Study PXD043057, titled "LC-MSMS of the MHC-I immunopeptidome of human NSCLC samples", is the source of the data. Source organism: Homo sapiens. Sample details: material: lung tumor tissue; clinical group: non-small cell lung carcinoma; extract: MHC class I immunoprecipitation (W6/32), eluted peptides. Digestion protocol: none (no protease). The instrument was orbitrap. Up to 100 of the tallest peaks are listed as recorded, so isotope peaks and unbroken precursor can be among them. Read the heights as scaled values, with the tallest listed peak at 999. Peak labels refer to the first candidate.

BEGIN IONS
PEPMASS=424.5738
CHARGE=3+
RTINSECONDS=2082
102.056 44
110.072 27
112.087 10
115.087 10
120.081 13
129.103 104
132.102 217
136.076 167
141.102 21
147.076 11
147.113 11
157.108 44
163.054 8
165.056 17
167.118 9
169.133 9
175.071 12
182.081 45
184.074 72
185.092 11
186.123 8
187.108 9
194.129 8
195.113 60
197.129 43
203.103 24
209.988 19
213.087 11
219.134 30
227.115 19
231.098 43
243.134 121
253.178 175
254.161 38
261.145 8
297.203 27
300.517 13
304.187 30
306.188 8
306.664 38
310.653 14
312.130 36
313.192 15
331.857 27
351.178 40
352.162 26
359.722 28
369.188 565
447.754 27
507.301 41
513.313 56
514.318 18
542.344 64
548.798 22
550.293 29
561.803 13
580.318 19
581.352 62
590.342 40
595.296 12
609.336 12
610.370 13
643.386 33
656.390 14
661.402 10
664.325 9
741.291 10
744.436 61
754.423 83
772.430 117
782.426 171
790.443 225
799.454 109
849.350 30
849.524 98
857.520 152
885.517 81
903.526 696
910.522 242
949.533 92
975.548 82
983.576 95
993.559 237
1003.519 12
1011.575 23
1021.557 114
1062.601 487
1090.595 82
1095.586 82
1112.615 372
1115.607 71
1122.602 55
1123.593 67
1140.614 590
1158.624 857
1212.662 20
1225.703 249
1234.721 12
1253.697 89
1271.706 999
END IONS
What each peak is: y1+ = 132.102 | y2+ = 261.145 | y8+ = 903.526 | y10+ = 1115.607 | b2+ = 254.161 | b3+ = 369.188 | b5++ = 306.664 | b7+ = 782.426 | b8+ = 910.522 | b9+ = 1011.575 | b10+ = 1140.614 | y2-H2O+ = 243.134 | y8-H2O+ = 885.517 | b3-H2O+ = 351.178 | b3-NH3+ = 352.162 | b5-NH3+ = 595.296 | b9-H2O+ = 993.559 | b10-H2O+ = 1122.602 | b10-NH3+ = 1123.593 | b10-H2O++ = 561.803 | a9+ = 983.576 | a10+ = 1112.615 | precursor+ = 1271.706 | imm E = 102.056 | imm R-NH3 = 112.087
Putative IDs:
1. RPDSRLGKTEL | 0.99
PTMs: none
Calculated mass: 1270.6993 Da
Error: +0.2 ppm
Bond coverage: 8 of 10
From protein: Histone-lysine N-methyltransferase SETD2 (SETD2, Q9BYW2)
Protein positions: 1225-1235
Organism: Homo sapiens
Neutral mass: 1270.700 Da